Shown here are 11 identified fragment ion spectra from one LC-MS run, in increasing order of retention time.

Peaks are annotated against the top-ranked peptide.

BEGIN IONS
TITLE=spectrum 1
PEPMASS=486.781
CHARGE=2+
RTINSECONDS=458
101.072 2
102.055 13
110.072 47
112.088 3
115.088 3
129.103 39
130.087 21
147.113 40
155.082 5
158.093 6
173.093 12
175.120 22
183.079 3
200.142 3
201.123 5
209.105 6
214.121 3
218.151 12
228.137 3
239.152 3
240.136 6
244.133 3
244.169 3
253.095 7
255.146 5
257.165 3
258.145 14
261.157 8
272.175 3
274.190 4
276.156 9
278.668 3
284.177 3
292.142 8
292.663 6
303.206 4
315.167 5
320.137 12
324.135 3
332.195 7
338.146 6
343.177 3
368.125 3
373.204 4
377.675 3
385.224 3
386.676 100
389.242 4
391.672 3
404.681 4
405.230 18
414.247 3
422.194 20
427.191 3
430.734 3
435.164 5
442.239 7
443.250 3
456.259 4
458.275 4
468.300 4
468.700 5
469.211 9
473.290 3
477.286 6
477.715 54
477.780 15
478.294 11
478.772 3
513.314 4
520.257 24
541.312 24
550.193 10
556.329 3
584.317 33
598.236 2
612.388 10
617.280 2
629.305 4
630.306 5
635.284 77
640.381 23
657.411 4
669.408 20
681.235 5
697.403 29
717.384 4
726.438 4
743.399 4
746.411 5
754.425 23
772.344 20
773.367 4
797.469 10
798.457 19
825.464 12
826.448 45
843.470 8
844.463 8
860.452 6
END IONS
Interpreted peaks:
101.072 → immonium Q
102.055 → immonium E
112.088 → immonium R-NH3
129.103 → y1-H2O
130.087 → y1-NH3
147.113 → y1
239.152 → b2-NH3
258.145 → y2-H2O
276.156 → y2
292.663 → b5++
385.224 → b3
389.242 → y3
456.259 → b4
477.780 → p-H2O++
584.317 → b5
669.408 → a6
697.403 → b6
717.384 → y6
826.448 → b7
Leading candidate: VREAQLEK (0.99)
Modifications: none; Formula: C41H73N13O14; From protein: Threonine--tRNA ligase (thrS, Q728R5); Precursor neutral mass: 971.547 Da
Probably mixed in: RGEVVVNAK, charge 2, m/z 486.29; its peaks: y2 218.151, y3 332.195, b3 343.177, b5 541.312, b6 640.381, b7 754.425, b8 825.464

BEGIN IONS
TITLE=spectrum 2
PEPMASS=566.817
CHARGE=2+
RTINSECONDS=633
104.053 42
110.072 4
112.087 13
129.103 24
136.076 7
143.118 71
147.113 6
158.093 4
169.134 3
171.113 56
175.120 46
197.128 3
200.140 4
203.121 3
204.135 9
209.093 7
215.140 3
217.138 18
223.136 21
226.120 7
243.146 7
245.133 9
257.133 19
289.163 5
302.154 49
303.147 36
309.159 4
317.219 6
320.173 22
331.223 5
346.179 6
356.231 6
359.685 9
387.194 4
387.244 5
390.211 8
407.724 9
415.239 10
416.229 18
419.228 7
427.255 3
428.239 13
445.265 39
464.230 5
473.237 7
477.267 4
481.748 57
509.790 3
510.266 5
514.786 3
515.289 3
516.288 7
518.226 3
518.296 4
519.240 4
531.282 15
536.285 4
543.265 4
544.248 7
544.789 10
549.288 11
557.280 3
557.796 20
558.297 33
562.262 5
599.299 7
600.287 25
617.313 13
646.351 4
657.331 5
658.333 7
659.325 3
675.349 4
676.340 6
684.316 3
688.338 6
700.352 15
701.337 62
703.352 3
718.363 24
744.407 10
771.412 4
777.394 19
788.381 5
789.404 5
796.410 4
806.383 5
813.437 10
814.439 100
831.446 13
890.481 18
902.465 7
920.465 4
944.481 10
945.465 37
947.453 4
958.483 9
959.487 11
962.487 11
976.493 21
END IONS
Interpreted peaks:
104.053 → immonium M
129.103 → y1-H2O
147.113 → y1
226.120 → b2-NH3
243.146 → b2
356.231 → b3
419.228 → y4
509.790 → y9++
518.296 → y5
558.297 → p-NH3++
646.351 → y6
771.412 → b7
777.394 → y7
890.481 → y8
Leading candidate: NKLMQVGNTK (0.90)
Modifications: none; Formula: C47H85N15O15S; From protein: Uncharacterized protein (DVU_1455, Q72C29); Precursor neutral mass: 1131.619 Da

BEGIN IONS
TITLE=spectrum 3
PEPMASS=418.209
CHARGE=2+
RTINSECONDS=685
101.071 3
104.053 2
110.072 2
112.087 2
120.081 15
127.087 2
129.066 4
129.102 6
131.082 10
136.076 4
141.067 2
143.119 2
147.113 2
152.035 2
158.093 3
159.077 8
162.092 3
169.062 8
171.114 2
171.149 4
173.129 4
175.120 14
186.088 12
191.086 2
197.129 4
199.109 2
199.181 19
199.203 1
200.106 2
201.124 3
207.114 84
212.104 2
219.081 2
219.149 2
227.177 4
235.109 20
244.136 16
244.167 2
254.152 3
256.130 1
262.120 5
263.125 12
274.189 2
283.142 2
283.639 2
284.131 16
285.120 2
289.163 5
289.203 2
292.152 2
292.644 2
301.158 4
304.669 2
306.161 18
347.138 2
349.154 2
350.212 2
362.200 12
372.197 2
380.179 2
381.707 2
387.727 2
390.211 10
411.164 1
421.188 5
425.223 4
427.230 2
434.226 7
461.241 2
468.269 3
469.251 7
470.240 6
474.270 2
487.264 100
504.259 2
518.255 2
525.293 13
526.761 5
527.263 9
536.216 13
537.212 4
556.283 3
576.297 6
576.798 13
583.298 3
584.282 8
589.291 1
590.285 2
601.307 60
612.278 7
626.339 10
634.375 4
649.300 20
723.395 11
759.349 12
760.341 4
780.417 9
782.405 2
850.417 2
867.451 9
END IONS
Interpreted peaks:
112.087 → immonium R-NH3
120.081 → immonium F
131.082 → TG-CO internal
141.067 → TG-H2O internal
158.093 → y1-NH3
159.077 → TG internal
171.114 → PT-CO internal
175.120 → y1
199.109 → PT internal
207.114 → a2
212.104 → NP internal
235.109 → b2
244.136 → y5++
256.130 → PTG internal
262.120 → FN internal
289.163 → y3
292.152 → y6-H2O++
292.644 → y6-NH3++
301.158 → y6++
349.154 → b3
372.197 → y4-H2O
390.211 → y4
469.251 → y5-H2O
470.240 → y5-NH3
487.264 → y5
583.298 → y6-H2O
584.282 → y6-NH3
601.307 → y6
Leading candidate: SFNPTGGR (0.99)
Modifications: none; Formula: C35H54N12O12; From protein: Single-stranded DNA-binding protein (ssb, Q729X5); Precursor neutral mass: 834.403 Da

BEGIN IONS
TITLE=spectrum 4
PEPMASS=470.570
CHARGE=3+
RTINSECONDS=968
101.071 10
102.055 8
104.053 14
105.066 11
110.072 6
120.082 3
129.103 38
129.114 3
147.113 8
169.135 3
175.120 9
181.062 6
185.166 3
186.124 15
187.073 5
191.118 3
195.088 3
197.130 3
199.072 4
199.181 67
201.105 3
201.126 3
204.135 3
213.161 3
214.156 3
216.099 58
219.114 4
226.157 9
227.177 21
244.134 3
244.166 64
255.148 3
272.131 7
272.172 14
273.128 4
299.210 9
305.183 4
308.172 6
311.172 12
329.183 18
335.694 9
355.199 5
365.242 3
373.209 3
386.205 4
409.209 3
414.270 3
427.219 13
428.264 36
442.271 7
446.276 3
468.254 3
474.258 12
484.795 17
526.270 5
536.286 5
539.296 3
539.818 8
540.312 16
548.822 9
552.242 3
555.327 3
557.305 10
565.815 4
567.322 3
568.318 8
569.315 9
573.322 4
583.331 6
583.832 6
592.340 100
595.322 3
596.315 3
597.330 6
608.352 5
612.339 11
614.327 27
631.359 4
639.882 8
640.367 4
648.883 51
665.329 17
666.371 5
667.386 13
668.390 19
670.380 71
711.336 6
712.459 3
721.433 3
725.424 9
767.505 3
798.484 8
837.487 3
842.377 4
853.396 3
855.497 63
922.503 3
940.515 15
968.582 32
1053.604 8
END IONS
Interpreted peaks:
102.055 → immonium E
104.053 → immonium M
110.072 → immonium H
129.114 → immonium R
175.120 → y1
186.124 → y3++
255.148 → y2-NH3
272.172 → y2
308.172 → b3
428.264 → y4
536.286 → b5
539.296 → y5-H2O
557.305 → y5
596.315 → y6-H2O
614.327 → y6
665.329 → b6
853.396 → b8
Leading candidate: IGHVEEMGEGVPR (0.90)
Modifications: none; Formula: C59H96N18O20S; From protein: Selenide, water dikinase (selD, Q72CF1); Precursor neutral mass: 1408.688 Da
Probably mixed in: ILSQIGKPVTEPK, charge 3, m/z 470.62; its peaks: y1 147.113, b2 227.177, y2 244.166, y3 373.209, b4 442.271, y4 474.258, y5 573.322, y6 670.380, y8 855.497, y9 968.582

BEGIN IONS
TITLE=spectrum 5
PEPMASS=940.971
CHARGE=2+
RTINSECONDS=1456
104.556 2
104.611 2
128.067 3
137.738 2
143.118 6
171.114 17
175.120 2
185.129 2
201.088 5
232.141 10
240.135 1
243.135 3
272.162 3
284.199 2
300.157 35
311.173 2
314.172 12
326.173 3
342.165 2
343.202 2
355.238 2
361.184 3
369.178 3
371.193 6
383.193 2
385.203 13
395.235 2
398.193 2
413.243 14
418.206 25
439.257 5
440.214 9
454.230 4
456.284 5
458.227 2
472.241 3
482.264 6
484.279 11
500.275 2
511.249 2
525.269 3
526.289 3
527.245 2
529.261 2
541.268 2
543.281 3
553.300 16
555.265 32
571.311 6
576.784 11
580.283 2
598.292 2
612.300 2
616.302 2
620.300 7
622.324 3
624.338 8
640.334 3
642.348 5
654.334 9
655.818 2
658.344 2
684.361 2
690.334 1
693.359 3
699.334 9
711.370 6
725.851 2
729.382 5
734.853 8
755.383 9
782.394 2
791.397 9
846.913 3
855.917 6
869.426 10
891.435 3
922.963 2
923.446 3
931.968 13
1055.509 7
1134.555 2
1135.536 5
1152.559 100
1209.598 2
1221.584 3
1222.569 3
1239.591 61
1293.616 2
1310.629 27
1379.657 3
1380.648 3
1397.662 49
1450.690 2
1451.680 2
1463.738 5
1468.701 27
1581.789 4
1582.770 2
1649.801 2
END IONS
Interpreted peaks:
143.118 → a2
171.114 → b2
175.120 → y1
185.129 → LA internal
201.088 → AE internal
232.141 → y2
243.135 → EL internal
272.162 → a3
300.157 → b3
314.172 → AEL internal
361.184 → y3
413.243 → b4
418.206 → y4
456.284 → a5
484.279 → b5
553.300 → b6-H2O
555.265 → y5
571.311 → b6
576.784 → y10++
620.300 → y11++
624.338 → b7-H2O
642.348 → b7
654.334 → y6
655.818 → y12++
690.334 → y13-H2O++
699.334 → y13++
711.370 → b8-H2O
725.851 → y14-H2O++
729.382 → b8
734.853 → y14++
755.383 → y7
782.394 → y15-H2O++
791.397 → y15++
846.913 → y16-H2O++
855.917 → y16++
869.426 → y8
891.435 → y17++
931.968 → p-H2O++
1055.509 → y9
1134.555 → y10-H2O
1135.536 → y10-NH3
1152.559 → y10
1209.598 → b12-H2O
1221.584 → y11-H2O
1222.569 → y11-NH3
1239.591 → y11
1310.629 → y12
1379.657 → y13-H2O
1380.648 → y13-NH3
1397.662 → y13
1450.690 → y14-H2O
1451.680 → y14-NH3
1463.738 → b14
1468.701 → y14
1581.789 → y15
1649.801 → b16
Leading candidate: VAELASASPWNTVHGEGR (0.99)
Modifications: none; Formula: C81H125N25O27; From protein: Indolepyruvate oxidoreductase subunit IorA (DVU_1951, Q72AP1); Precursor neutral mass: 1879.927 Da

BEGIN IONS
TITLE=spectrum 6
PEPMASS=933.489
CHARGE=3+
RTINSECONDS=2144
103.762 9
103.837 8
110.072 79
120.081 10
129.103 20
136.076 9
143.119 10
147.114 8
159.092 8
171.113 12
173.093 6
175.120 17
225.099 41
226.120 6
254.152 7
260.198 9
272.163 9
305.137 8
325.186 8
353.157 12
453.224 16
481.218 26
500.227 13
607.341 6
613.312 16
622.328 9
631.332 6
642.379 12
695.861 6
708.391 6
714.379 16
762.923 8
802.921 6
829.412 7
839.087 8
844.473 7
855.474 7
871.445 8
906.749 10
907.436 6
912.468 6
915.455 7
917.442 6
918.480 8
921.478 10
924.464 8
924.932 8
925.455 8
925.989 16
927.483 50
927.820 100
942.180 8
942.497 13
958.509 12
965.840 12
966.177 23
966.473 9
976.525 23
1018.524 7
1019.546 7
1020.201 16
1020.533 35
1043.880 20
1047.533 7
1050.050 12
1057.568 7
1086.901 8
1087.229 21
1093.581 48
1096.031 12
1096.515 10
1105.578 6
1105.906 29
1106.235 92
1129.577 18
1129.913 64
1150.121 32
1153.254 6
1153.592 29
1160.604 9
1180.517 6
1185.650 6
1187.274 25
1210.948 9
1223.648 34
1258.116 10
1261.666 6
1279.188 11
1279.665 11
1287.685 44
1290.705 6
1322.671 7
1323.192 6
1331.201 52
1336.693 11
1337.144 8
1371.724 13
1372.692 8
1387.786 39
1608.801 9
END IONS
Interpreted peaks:
110.072 → immonium H
120.081 → immonium F
159.092 → immonium W
175.120 → y1
225.099 → b2
353.157 → b3
500.227 → b4
607.341 → b10++
613.312 → b5
642.379 → y5
714.379 → b12++
829.412 → b7-H2O
844.473 → y7
871.445 → b15++
912.468 → b16-NH3++
927.483 → p-H2O+++
927.820 → p-NH3+++
958.509 → y8
976.525 → y17++
1050.050 → y18++
1057.568 → b9
1093.581 → y19++
1150.121 → y20++
1185.650 → y10
1223.648 → y21++
1279.188 → y22-NH3++
1287.685 → y22++
1322.671 → y23-NH3++
1331.201 → y23++
1371.724 → y12
Leading candidate: HSQFISFPIRVDGEQVNTTPALWR (0.99)
Modifications: none; Formula: C127H192N36O36; From protein: Chaperone protein HtpG (htpG, Q728G0); Precursor neutral mass: 2797.445 Da

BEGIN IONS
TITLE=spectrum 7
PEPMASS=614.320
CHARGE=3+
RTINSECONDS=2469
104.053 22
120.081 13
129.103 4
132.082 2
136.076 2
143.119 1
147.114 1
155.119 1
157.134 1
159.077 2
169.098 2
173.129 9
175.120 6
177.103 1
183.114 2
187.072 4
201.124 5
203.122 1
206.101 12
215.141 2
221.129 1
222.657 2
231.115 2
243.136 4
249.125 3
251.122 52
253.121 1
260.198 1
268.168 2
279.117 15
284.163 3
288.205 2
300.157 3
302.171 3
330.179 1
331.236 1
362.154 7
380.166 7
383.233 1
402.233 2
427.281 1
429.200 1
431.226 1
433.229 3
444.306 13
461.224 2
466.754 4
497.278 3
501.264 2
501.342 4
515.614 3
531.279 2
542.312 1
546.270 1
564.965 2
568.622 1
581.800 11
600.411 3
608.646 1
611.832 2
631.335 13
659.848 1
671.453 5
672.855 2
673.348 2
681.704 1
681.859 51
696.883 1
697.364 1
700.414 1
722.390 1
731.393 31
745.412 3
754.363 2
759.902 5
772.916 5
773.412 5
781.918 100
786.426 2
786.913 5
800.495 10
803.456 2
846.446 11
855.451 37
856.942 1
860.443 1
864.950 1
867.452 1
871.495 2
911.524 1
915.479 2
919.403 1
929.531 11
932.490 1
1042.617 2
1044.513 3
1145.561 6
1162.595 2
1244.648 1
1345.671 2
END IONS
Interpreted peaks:
104.053 → immonium M
120.081 → immonium F
173.129 → TV-CO internal
175.120 → y1
183.114 → TV-H2O internal
201.124 → TV internal
221.129 → FT-CO internal
222.657 → y3++
231.115 → FT-H2O internal
249.125 → FT internal
251.122 → a2
279.117 → b2
284.163 → TVT-H2O internal
288.205 → y2
302.171 → TVT internal
362.154 → b3-H2O
380.166 → b3
402.233 → y6++
427.281 → y3-NH3
444.306 → y3
461.224 → b4-H2O
466.754 → y7++
531.279 → y8++
542.312 → y4-NH3
581.800 → y9++
608.646 → p-NH3+++
631.335 → y10++
672.855 → y11-H2O++
673.348 → y11-NH3++
681.859 → y11++
722.390 → y12-H2O++
731.393 → y12++
772.916 → y13-H2O++
773.412 → y13-H2O++ M+1
781.918 → y13++
786.426 → y6-NH3
803.456 → y6
846.446 → y14-H2O++
855.451 → y14++
915.479 → y7-NH3
1044.513 → y8-NH3
1145.561 → y9-NH3
1162.595 → y9
Leading candidate: MFTVTVTEEMLDRLR (0.99)
Modifications: none; Formula: C79H133N21O25S2; From protein: Uncharacterized protein (DVU_2270, Q729S9); Precursor neutral mass: 1839.938 Da
Probably mixed in: DALEEAVGLALK, charge 2, m/z 614.85; its peaks: y1 147.114, b2 187.072, y2 260.198, b3 300.157, y3 331.236, b4 429.200, y5 501.342, y6 600.411, y7 671.453, y8 800.495, y9 929.531, y10 1042.617

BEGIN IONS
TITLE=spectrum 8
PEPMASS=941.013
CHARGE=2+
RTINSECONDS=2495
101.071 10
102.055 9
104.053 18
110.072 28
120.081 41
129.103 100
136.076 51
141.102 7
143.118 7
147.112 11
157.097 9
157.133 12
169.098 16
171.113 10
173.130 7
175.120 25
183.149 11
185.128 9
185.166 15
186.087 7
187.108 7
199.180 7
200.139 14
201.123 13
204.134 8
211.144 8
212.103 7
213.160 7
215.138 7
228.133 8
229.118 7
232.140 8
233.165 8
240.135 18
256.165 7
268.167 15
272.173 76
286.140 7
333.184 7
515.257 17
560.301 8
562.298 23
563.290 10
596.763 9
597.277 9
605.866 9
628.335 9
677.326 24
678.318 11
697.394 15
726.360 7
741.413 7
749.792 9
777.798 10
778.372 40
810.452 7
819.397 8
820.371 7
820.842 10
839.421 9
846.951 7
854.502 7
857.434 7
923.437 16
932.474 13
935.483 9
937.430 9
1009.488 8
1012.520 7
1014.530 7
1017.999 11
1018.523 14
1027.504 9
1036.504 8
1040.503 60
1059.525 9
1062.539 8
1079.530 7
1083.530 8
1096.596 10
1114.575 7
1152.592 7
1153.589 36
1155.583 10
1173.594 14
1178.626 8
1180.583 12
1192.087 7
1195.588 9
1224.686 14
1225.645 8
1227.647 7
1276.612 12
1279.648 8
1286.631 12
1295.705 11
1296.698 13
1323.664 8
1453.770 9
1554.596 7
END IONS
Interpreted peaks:
101.071 → immonium Q
102.055 → immonium E
175.120 → y1
272.173 → y2
286.140 → b3
515.257 → y5
628.335 → y6
741.413 → y7
846.951 → y17++
854.502 → y8
1009.488 → b11-H2O
1027.504 → b11
1224.686 → y11
Leading candidate: TSPAASAAQELLLLGADPR (0.90)
Modifications: none; Formula: C81H137N23O28; From protein: Pyruvate carboxylase (DVU_1834, Q72B06); Precursor neutral mass: 1880.011 Da

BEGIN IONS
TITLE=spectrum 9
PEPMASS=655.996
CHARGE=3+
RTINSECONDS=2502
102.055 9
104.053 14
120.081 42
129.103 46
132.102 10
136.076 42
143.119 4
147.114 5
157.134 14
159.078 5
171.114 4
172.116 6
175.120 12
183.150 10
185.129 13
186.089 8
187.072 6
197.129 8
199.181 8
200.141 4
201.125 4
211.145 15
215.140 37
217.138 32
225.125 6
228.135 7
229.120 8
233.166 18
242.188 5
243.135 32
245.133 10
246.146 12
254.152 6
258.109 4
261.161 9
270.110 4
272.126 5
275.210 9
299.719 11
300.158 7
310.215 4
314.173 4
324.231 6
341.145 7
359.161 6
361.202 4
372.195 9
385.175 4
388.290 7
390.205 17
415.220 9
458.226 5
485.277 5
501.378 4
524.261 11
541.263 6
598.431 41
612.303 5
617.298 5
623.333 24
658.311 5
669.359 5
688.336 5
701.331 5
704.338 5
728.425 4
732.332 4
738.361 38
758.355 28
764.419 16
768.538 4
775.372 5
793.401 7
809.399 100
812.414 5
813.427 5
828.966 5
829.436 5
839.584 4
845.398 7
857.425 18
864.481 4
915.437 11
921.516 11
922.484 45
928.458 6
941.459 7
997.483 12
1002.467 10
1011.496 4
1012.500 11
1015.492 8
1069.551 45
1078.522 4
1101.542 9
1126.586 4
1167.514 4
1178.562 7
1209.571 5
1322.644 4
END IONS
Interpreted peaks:
102.055 → immonium E
104.053 → immonium M
132.102 → y1
136.076 → immonium Y
228.135 → y2-H2O
229.120 → y2-NH3
246.146 → y2
300.158 → y3-NH3
458.226 → y5-NH3
658.311 → y7-NH3
701.331 → b7
758.355 → b8
857.425 → b9
928.458 → b10
997.483 → b11-H2O
1015.492 → b11
1178.562 → b12
Leading candidate: GMKPTADGVASYLAESAANL (0.90)
Modifications: none; Formula: C84H136N22O30S; From protein: Thioredoxin peroxidase (DVU_2247, Q729V1); Precursor neutral mass: 1964.966 Da

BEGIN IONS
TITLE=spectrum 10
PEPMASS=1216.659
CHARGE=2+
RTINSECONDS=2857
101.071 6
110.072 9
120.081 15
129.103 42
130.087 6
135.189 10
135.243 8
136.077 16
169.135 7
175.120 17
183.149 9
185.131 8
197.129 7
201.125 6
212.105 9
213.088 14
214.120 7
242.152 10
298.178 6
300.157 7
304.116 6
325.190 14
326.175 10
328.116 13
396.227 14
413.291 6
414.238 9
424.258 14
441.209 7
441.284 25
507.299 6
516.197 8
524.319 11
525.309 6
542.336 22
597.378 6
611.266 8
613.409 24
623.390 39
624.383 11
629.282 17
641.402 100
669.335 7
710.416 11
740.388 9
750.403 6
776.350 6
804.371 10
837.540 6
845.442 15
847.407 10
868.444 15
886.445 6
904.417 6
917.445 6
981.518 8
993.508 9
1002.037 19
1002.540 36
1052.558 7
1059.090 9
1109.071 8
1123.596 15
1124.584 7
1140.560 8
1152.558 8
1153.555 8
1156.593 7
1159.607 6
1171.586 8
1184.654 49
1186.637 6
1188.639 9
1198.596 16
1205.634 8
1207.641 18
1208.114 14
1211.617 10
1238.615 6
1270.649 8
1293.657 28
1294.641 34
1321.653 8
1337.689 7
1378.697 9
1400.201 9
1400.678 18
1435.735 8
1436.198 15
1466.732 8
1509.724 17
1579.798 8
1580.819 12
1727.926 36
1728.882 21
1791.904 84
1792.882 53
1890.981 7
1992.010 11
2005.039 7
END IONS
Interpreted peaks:
136.077 → immonium Y
175.120 → y1
242.152 → ALG internal
298.178 → TVP internal
325.190 → b3-NH3
326.175 → PVE internal
413.291 → a4
414.238 → VNVT internal
424.258 → b4-NH3
441.284 → b4
524.319 → b5-H2O
525.309 → b5-NH3
542.336 → b5
613.409 → a6
623.390 → b6-H2O
624.383 → b6-NH3
641.402 → b6
669.335 → y5
740.388 → y6
868.444 → y8
981.518 → y9
1052.558 → y10
1123.596 → y11
1184.654 → p-CH4SO++
1207.641 → p-H2O++
1208.114 → p-NH3++
1238.615 → y12
1337.689 → y13
1466.732 → y14
1791.904 → y17
1890.981 → y18
1992.010 → y19
Leading candidate: KVNVTVPVEEVDAALGAAIAM[Oxidation]YR (0.99)
Modifications: oxidation on M21; Formula: C107H178N28O34S; From protein: Trigger factor (tig, Q72CE9); Precursor neutral mass: 2431.303 Da

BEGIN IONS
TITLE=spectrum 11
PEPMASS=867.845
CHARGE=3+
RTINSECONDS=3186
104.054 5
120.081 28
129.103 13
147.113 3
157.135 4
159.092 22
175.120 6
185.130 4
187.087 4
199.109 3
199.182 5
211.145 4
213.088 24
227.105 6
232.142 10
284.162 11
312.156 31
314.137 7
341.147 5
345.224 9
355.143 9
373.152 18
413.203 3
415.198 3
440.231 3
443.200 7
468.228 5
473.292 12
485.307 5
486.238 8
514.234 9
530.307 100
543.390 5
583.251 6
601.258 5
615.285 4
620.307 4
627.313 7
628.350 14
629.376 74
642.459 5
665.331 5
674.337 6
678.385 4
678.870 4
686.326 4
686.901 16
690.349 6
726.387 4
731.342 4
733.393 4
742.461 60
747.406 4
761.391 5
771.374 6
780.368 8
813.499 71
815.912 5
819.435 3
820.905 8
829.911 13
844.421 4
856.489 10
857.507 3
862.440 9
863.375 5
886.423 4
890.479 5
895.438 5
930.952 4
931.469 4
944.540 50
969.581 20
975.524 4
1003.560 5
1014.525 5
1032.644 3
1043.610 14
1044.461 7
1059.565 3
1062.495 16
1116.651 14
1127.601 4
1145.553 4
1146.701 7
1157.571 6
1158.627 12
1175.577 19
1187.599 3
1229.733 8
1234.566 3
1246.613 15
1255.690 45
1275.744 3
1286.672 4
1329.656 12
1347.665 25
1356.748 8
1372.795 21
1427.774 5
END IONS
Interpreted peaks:
120.081 → immonium F
129.103 → y1-H2O
147.113 → y1
199.182 → a2
543.390 → y5
629.376 → y11-H2O++
642.459 → y6
678.385 → y12-NH3++
686.901 → y12++
856.489 → b8
969.581 → b9
1032.644 → y9
1116.651 → b10
1146.701 → y10
1229.733 → b11
1275.744 → y11
1372.795 → y12
Leading candidate: LLAAKPDFIFLPENYNIVALIVK (0.90)
Modifications: none; Formula: C127H201N27O31; From protein: High-affinity branched-chain amino acid ABC transporter, perisplasmic amino acid binding protein (DVU_2744, Q727W0); Precursor neutral mass: 2600.513 Da
Probably mixed in: EGWLDFDKAIATPDVMALVGQIGR, charge 3, m/z 868.12; its peaks: y1 175.120, y2 232.142, y3 345.224, b3 373.152, b4 486.238, y5 530.307, y7 742.461, y8 813.499, y9 944.540, y10 1043.610, b9 1062.495, b10 1175.577, b11 1246.613, y12 1255.690, b12 1347.665, y14 1427.774

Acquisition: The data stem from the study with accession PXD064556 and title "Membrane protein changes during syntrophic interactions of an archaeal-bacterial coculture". Species in the dataset: Nitratidesulfovibrio vulgaris str. Hildenborough and Methanococcus maripaludis S2. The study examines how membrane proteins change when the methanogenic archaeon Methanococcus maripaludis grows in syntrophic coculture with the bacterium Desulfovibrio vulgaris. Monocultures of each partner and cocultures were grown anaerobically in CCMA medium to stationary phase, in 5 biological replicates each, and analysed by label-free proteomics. Sample conditions: material: whole cells; medium: CCMA medium, anaerobic, 37 °C; time: stationary phase. The digesting enzyme was trypsin. Fragmentation was carried out by HCD, with Orbitrap Exploris 480 as the instrument.